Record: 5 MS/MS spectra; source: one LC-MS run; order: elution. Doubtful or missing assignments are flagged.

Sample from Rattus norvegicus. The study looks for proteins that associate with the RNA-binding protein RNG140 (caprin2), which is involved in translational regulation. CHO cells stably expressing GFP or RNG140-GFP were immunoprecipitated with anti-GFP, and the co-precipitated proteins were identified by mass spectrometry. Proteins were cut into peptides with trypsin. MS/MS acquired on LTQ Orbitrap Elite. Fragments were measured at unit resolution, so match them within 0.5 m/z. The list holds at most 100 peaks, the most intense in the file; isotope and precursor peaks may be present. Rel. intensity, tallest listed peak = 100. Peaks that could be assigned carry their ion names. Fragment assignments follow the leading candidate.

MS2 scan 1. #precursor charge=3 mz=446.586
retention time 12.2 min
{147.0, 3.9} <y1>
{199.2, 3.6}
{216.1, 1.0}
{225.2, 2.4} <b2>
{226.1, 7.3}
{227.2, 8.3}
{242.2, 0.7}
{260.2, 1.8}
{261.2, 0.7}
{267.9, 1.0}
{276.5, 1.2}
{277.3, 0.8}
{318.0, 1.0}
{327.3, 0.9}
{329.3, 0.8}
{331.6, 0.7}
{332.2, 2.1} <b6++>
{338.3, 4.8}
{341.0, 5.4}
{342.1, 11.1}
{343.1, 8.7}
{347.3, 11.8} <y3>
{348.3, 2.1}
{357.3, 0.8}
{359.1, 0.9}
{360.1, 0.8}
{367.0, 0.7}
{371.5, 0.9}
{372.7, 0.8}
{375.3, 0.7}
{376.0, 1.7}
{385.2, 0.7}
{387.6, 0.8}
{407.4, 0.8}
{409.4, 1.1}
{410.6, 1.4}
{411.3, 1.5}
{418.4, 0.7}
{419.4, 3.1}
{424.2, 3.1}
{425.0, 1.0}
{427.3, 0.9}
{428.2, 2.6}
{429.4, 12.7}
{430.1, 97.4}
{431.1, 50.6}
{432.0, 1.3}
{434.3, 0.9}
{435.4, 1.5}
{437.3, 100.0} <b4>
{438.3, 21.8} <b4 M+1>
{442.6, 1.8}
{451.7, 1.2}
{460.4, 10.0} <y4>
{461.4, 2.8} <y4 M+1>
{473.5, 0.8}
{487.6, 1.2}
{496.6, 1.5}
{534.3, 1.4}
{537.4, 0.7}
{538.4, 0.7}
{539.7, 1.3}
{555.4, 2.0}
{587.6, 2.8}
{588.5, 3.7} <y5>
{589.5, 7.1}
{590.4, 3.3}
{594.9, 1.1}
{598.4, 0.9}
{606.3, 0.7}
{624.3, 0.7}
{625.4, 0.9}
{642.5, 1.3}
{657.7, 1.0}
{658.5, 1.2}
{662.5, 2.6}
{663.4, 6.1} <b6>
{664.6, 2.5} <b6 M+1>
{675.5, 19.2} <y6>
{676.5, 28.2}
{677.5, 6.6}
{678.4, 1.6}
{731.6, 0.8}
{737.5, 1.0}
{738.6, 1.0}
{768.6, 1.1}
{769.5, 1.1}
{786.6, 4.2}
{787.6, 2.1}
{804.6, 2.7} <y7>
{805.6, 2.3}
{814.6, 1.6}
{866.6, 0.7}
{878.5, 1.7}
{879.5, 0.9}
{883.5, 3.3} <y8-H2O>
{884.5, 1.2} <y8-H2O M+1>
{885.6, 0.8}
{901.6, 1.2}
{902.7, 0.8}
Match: HSLVPQ(deam)SQISLK
Certainty: 0.85
Close rivals: HSLVPQSQ(deam)ISLK, 0.10
The doubt is over which residue is modified.
Chemical formula: C59H100N16O19 | Matched intensity: 36% | Bonds covered: 8 of 11 | Protein: Caprin family member 2 (Caprin2, A0ABK0M449) | Organism: Rattus norvegicus

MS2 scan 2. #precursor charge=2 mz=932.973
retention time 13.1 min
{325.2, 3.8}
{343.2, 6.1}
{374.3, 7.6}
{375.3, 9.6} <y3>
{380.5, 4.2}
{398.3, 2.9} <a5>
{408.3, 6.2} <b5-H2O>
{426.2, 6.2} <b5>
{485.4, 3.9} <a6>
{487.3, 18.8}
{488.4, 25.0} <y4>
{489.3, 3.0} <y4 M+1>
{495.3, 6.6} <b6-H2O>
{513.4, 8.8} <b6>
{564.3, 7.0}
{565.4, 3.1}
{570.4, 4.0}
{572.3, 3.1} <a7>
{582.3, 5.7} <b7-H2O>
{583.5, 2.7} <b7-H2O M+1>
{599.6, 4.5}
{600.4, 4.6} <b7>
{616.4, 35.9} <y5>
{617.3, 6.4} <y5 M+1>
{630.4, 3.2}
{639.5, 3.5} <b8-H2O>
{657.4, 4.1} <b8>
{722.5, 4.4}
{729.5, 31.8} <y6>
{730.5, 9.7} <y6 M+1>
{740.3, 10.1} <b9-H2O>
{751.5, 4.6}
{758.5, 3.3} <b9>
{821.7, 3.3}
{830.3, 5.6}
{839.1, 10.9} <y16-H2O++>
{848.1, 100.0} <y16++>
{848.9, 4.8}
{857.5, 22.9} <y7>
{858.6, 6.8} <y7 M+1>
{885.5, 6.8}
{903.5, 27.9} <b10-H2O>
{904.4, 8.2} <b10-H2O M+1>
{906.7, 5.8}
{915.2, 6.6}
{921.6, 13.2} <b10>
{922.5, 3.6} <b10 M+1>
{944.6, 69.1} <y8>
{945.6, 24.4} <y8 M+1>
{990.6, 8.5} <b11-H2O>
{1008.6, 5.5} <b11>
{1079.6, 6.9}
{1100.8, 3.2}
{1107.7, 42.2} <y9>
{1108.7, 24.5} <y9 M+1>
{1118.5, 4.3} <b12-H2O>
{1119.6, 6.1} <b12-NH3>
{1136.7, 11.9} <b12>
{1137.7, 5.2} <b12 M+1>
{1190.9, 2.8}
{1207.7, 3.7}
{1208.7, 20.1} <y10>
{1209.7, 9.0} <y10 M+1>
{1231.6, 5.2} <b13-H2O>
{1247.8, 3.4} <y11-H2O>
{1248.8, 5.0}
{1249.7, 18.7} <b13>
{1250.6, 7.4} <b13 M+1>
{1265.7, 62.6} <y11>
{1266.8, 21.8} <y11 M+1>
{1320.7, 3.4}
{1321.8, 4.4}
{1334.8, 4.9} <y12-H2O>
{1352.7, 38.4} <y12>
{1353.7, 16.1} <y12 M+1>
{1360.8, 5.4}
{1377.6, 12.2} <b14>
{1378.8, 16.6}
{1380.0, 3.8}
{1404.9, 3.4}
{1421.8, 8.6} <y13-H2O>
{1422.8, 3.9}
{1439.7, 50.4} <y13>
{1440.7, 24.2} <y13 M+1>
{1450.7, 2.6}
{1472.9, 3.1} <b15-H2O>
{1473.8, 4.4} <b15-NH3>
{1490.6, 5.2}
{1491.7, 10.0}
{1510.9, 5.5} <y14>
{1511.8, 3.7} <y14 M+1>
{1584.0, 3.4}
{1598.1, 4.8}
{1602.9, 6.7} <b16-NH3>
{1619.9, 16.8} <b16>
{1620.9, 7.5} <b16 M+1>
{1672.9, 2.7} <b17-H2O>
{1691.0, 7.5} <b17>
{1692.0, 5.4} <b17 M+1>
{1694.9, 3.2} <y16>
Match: GLPSASSGTYSQLQLQ(deam)AR
Certainty: 0.65
Close rivals: GLPSASSGTYSQLQ(deam)LQAR, 0.35
The doubt is over which residue is modified.
Protein: Caprin family member 2 (Caprin2, A0ABK0M449) | Organism: Rattus norvegicus

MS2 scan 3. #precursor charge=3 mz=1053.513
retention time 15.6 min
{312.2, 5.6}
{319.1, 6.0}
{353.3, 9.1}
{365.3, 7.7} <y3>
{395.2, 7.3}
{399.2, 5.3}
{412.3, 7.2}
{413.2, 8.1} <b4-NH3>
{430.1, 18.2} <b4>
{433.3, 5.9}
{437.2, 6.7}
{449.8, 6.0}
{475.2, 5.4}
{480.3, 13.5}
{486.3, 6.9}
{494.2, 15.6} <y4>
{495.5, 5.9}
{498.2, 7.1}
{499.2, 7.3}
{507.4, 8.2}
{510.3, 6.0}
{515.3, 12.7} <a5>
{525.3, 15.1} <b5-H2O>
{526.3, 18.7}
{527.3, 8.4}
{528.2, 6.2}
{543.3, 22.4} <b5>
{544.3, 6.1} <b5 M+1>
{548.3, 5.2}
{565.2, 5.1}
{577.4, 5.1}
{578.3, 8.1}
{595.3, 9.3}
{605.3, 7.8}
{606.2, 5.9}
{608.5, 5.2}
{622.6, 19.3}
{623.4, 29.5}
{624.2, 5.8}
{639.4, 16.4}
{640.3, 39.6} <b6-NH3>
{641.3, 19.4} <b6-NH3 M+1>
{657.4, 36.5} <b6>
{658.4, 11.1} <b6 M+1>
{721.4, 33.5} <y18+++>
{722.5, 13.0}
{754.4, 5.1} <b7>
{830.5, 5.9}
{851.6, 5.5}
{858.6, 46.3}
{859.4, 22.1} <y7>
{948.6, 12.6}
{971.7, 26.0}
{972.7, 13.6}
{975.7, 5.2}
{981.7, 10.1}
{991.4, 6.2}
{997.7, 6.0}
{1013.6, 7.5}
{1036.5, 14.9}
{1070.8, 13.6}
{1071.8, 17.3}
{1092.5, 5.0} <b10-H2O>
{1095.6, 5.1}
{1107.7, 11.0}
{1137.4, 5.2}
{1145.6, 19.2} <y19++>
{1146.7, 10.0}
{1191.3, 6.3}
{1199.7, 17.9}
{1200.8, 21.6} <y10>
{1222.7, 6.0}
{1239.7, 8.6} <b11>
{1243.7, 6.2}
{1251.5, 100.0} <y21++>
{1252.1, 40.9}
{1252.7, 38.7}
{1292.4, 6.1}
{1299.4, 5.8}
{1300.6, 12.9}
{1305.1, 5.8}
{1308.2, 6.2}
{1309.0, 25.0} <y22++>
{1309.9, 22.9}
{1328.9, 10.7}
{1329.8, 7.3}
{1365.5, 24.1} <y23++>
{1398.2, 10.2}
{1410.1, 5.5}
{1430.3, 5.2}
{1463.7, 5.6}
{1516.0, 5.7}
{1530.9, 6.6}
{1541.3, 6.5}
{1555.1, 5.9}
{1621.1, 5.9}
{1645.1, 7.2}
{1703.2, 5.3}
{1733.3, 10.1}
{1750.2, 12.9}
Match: N(deam)GEQLNPDQLEAVEKYEEVLHN(deam)LEFAK
Certainty: 0.70
Close rivals: NGEQ(deam)LNPDQLEAVEKYEEVLHN(deam)LEFAK, 0.15; N(deam)GEQLNPDQ(deam)LEAVEKYEEVLHNLEFAK, 0.05
The doubt is over which residue is modified.
Protein: Caprin family member 2 (Caprin2, A0ABK0M449) | Organism: Rattus norvegicus

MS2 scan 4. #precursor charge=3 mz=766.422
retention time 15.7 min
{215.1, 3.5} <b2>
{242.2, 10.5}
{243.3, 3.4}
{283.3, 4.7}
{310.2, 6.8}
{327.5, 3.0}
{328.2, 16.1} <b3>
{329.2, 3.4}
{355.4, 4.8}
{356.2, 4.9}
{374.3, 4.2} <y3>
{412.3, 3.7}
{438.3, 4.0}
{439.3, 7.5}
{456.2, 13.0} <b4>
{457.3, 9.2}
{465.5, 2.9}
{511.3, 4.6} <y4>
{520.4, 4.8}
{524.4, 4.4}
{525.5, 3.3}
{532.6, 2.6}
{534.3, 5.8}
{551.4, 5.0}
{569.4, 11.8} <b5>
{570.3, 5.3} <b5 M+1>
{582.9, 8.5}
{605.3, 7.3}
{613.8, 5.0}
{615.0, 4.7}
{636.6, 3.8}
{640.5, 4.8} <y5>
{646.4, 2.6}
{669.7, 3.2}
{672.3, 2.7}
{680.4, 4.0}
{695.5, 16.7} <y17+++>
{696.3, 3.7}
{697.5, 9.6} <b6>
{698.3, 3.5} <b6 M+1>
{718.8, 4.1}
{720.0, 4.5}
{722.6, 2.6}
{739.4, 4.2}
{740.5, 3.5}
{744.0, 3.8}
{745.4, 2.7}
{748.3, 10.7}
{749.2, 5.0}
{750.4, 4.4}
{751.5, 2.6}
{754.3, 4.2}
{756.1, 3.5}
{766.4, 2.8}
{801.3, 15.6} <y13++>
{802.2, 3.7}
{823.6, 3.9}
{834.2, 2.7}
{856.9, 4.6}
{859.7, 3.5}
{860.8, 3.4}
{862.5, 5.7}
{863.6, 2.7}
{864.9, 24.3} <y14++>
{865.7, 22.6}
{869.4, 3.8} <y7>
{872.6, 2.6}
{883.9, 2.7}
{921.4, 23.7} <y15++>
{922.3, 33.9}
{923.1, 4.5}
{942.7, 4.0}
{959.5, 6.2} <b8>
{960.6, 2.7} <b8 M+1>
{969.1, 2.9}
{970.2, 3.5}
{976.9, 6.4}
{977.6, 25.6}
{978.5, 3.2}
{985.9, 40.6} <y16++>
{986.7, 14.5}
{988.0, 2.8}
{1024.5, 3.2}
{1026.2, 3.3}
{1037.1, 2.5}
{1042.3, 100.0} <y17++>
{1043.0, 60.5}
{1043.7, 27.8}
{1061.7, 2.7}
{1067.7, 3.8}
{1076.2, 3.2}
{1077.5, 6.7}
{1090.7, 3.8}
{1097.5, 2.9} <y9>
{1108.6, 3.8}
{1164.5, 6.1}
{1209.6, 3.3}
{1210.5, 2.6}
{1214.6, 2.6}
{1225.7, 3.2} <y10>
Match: TILQIQYVLQN(deam)LTQEHVQK
Certainty: 0.60
Close rivals: TILQIQYVLQ(deam)NLTQEHVQK, 0.25; TILQIQYVLQNLTQ(deam)EHVQK, 0.10
The doubt is over which residue is modified.
Protein: Caprin family member 2 (Caprin2, A0ABK0M449) | Organism: Rattus norvegicus

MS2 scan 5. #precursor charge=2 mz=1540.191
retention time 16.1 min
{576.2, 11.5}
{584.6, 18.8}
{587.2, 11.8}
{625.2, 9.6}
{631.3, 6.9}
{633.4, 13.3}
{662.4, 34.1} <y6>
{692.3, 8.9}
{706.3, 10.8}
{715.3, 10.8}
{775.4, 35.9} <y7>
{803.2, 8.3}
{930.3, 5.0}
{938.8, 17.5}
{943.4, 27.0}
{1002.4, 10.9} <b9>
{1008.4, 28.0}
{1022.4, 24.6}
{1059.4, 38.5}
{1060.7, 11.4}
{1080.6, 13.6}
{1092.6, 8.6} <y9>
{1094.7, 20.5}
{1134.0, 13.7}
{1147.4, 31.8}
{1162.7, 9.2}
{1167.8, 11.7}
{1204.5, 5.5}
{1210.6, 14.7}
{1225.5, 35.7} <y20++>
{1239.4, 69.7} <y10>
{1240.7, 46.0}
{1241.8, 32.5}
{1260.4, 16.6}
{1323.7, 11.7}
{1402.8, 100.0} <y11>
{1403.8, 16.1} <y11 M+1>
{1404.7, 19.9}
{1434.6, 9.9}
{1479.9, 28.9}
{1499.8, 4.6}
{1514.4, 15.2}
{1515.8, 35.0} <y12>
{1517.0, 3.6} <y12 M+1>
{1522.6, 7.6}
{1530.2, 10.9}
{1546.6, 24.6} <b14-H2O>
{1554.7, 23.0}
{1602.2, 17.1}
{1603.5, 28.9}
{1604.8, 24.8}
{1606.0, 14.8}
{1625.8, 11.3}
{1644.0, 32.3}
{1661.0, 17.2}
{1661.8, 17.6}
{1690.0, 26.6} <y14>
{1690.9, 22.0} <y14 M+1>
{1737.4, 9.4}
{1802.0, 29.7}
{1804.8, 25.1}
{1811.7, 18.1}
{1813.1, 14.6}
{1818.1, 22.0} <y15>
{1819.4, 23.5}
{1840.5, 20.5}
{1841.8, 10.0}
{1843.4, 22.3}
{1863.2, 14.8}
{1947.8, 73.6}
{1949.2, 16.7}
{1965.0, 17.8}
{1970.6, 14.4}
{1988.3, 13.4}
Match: NESLSVEDQMEQSSLYFW(ox)DLLEGSEK
Certainty: 0.35